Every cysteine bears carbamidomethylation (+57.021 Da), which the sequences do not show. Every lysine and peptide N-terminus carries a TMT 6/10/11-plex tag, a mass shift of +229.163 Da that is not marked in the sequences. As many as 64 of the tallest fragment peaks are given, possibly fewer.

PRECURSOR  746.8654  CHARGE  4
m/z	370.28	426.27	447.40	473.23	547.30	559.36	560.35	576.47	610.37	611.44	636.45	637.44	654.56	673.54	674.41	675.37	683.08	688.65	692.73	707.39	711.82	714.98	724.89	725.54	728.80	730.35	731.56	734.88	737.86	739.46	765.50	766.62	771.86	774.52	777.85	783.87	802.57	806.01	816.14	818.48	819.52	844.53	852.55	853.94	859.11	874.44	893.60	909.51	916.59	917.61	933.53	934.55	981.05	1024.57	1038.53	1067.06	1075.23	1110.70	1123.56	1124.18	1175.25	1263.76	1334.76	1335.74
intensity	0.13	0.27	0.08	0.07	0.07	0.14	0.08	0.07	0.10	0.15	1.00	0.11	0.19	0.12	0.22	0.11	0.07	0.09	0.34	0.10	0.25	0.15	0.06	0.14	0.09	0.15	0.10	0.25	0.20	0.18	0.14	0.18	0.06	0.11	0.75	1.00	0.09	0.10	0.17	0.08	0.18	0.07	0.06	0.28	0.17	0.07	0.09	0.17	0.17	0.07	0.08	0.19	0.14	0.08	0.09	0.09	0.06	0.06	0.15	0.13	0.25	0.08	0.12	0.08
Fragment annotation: y4 426.27, y6 636.45, y7 765.50, y8 852.55, y9 909.51, y10 1024.57, y20^2+ 1075.23, y21^2+ 1123.56, b3 473.23, b4 610.37, b5 739.46, b5^2+ 370.28, b7 933.53, b13^2+ 802.57, b14^2+ 859.11, b15^2+ 916.59, b16^2+ 981.05, b17^2+ 1038.53, b17^3+ 692.73, b18^2+ 1067.06, b19^2+ 1110.70, b20^2+ 1175.25, b20^3+ 783.87, b6-H2O 818.48
Sequence: GGEHEPPSRPCGLLDEDGSEPLPGPR [high, 99%]
PTMs: only the fixed ones | Elemental formula: C123[13C]4H199N36[15N]O44S | Monoisotopic mass: 2983.4297 Da | Mass error: +0.9 ppm | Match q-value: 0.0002 | Observed mass: 2983.432 Da

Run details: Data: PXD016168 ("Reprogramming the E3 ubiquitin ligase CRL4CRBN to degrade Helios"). The sample was taken from Homo sapiens. Experimental condition: run type: fraction series; strain: Jurkat; material: cells; health: T-cell acute lymphoblastic leukemia cell line; time: 4 hours; tmt channels: vehicle (DMSO) x3, ALV1 1 µM, ALV2 1 µM; fraction: 16. Protein digestion was performed with trypsin. Instrument: Orbitrap Fusion Lumos; fragmentation: CID. Fragment m/z values are accurate only to about 0.5.